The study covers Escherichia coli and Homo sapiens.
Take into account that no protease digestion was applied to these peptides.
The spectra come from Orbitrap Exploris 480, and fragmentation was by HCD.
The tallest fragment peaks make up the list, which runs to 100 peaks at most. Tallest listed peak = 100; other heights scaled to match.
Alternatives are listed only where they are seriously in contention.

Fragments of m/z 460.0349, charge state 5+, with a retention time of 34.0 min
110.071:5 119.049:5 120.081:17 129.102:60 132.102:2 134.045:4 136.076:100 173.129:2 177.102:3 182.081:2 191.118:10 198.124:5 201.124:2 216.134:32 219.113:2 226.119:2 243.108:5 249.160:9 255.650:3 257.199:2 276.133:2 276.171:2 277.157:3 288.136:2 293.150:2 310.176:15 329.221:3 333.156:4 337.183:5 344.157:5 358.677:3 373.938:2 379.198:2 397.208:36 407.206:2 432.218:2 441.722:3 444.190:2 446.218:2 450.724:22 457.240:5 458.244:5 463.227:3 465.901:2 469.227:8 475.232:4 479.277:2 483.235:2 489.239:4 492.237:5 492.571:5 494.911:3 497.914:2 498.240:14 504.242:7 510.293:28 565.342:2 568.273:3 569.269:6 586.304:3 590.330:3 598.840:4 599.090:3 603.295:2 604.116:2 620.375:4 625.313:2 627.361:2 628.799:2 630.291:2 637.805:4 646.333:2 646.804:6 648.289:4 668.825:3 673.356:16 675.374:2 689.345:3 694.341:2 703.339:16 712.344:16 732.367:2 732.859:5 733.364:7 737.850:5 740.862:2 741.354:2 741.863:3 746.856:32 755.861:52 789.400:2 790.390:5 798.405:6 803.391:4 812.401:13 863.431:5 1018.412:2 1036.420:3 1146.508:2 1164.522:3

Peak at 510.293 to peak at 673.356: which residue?
It works out to 163.063, which fits tyrosine (Y) (residue mass 163.063).

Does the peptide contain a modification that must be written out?
No, nothing to report.

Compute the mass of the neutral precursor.
Using (m/z − 1.00728) × 5, the mass is 2295.138 Da.

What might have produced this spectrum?
AFKKDTGDTRESSSIYISKY
Estimated probability: 99%

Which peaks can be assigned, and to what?
120.081,Imm-F
136.076,Imm-Y
173.129,int. SI-CO
182.081,y1
191.118,a2
198.124,int. SK-H2O
201.124,int. SI
216.134,int. SK
219.113,b2
249.160,int. IY-CO
255.650,y4++
257.199,int. KK
276.171,int. FK
277.157,int. IY
293.150,y2-NH3
310.176,y2
329.221,int. ISK
337.183,y5++
379.198,y3-H2O
397.208,y3
432.218,b8++
446.218,b12+++
475.232,b13+++
504.242,b14+++
510.293,y4
590.330,b5
625.313,b11++
668.825,b12++
673.356,y5
703.339,b13-H2O++
712.344,b13++
746.856,b14-H2O++
755.861,b14++
803.391,y14++
812.401,b15++
863.431,b8

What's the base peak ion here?
The peak at m/z 136.076 comes from Imm-Y, that is, the immonium ion of tyrosine.